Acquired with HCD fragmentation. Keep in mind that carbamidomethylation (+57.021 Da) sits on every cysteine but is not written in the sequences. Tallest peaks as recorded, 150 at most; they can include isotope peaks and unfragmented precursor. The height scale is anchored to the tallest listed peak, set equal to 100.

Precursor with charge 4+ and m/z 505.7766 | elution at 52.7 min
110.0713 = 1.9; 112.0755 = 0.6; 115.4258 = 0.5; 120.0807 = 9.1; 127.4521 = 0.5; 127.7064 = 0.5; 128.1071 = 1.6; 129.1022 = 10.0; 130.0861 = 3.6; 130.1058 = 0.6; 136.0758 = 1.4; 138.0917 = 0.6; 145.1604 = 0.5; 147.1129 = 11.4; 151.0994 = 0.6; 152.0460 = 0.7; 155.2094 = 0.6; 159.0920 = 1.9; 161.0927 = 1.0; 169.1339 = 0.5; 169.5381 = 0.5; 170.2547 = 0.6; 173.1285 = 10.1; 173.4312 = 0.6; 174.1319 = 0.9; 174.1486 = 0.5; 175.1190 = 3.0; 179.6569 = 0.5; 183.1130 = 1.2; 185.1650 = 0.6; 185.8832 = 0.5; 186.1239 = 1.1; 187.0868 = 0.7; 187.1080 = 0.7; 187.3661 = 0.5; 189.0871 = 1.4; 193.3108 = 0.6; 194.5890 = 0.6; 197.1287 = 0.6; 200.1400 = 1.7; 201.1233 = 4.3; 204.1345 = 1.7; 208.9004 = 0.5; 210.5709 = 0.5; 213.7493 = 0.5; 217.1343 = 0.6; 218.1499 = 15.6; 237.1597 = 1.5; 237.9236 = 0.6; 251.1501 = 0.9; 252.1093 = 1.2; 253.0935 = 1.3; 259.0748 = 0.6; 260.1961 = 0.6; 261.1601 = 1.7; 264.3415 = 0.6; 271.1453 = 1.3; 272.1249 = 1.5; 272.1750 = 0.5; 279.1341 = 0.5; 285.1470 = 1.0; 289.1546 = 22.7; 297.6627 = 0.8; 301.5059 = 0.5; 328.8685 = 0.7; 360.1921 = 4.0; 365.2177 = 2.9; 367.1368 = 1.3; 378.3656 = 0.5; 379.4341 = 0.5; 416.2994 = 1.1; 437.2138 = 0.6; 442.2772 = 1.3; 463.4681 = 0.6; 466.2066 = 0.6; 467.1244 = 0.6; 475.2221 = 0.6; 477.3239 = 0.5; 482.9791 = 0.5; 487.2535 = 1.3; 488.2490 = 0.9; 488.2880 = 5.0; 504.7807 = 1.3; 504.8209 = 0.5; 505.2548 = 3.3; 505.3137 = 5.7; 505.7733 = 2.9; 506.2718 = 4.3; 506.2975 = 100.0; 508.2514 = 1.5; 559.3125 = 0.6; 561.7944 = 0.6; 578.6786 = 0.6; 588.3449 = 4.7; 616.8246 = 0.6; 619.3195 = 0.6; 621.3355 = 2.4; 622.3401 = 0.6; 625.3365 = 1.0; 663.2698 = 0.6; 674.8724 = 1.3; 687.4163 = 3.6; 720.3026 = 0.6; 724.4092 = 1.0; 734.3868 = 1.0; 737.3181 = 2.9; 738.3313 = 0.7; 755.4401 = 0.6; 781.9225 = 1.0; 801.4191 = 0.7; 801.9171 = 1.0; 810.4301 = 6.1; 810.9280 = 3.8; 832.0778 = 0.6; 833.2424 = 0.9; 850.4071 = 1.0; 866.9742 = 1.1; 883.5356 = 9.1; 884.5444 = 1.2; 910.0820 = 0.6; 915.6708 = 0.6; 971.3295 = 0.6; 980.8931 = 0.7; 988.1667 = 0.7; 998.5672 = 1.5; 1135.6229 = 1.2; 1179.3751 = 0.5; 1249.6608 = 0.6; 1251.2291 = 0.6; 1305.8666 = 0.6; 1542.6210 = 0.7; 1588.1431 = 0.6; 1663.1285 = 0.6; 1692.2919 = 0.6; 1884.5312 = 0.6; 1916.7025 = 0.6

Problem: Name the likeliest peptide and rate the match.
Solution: VTSIGDVVNHDPVVGDRLK
Confidence in the match: firm

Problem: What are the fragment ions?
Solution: y1 = 147.11 | a2 = 173.13 | y1-H2O = 129.10 | y8 = 883.54 | y15²⁺ = 810.43 | y5 = 588.34 | b2 = 201.12 | y15²⁺ M+1 = 810.93 | y6 = 687.42 | y1-NH3 = 130.09 | precursor⁴⁺ = 505.77 | imm H = 110.07 | y3-NH3²⁺ = 200.14 | internal GDV = 272.12 | y9 = 998.57 | y8²⁺ = 442.28 | internal NHD = 367.14 | y12²⁺ = 674.87 | b2-H2O = 183.11 | y10 = 1135.62 | y8 M+1 = 884.54 | y3 = 416.30 | y16²⁺ = 866.97 | y11²⁺ = 625.34 | y13²⁺ = 724.41 | y15-NH3²⁺ = 801.92 | y14²⁺ = 781.92 | a2 M+1 = 174.13 | y15-H2O²⁺ = 801.42 | y11-NH3²⁺ = 616.82 | y1-H2O M+1 = 130.11 | y11 = 1249.66 | internal VNHD = 466.21 | y10-H2O²⁺ = 559.31 | y2 = 260.20

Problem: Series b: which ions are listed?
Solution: b2.

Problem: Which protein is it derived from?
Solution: Glycogen phosphorylase, brain form (PYGB, P11216), residues 624 to 642.

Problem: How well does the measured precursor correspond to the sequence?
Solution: Calculated m/z: 505.7760; error: +1.2 ppm.

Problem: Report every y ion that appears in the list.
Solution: y1, y2, y3, y5, y6, y8, y9, y10, y11, y12, y13, y14, y15 and y16.